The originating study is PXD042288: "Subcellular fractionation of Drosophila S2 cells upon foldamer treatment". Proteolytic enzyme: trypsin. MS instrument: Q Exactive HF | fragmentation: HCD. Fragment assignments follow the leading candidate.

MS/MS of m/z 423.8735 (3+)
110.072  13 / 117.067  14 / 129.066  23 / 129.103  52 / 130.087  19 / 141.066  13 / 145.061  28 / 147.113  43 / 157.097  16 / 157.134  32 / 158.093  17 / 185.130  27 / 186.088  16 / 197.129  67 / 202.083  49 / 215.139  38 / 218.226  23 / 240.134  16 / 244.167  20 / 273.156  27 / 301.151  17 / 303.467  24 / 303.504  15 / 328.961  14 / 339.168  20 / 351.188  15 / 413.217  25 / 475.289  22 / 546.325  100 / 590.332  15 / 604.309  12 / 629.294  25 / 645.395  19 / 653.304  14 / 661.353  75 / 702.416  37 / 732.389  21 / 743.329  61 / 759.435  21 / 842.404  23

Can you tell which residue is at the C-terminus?
Residue: lysine (K).

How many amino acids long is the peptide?
Length: 11 residues.

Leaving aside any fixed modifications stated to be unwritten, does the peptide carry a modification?
Nope.

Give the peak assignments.
y1 at 147.113, y3 at 413.217, y5 at 629.294, y6 at 743.329, y7 at 842.404, y1-18 at 129.103, y1-17 at 130.087, b3-18 at 339.168, a2 at 215.139, internal VNS at 301.151, imm(H) at 110.072

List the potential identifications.
EINAVNSEHEK - 0.99